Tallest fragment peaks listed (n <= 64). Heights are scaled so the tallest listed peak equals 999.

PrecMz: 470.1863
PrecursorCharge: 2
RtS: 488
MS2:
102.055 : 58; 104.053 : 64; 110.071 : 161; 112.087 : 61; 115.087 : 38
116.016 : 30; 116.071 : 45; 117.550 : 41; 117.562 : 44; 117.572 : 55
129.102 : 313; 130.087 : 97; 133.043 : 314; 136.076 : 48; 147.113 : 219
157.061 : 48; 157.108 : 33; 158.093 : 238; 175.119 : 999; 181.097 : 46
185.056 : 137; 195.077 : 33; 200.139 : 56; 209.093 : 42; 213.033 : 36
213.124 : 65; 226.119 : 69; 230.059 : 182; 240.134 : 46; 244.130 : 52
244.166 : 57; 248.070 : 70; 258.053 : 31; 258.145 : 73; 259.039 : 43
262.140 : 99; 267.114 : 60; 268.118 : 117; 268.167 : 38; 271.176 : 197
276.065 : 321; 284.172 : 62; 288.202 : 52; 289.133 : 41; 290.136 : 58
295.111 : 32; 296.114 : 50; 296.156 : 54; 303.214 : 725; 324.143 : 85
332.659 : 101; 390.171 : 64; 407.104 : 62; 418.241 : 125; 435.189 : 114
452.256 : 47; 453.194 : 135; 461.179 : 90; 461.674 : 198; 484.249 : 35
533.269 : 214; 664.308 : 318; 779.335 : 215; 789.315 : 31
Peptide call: C[Carbamidomethyl]DMDDKR
P(correct): 99%
Alternatives: none
Modified residues: carbamidomethylation on C1
Elemental formula: C34H58N12O15S2
Intensity explained: 57%
Cleavages seen: 6 of 6
Measured neutral mass: 938.358 Da
Order not fixed by the main ion series: none
Peak identities: 104.053: immonium M | 112.087: immonium R-NH3 | 133.043: a(1) | 157.108: y(1)-H2O | 158.093: y(1)-NH3 | 175.119: y(1) | 244.130: internal DK | 248.070: a(2) | 258.053: b(2)-H2O | 276.065: b(2) | 303.214: y(2) | 324.143: y(5)-NH3^2 | 332.659: y(5)^2 | 390.171: y(6)^2 | 407.104: b(3) | 418.241: y(3) | 461.179: precursor-H2O^2 | 461.674: precursor-NH3^2 | 533.269: y(4) | 664.308: y(5) | 779.335: y(6)

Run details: Species listed for the study: Homo sapiens and Mus musculus. Sample details: material: pancreatic islets. The protease used was trypsin. The peptide ions were fragmented by HCD; the mass spectrometer was Q Exactive.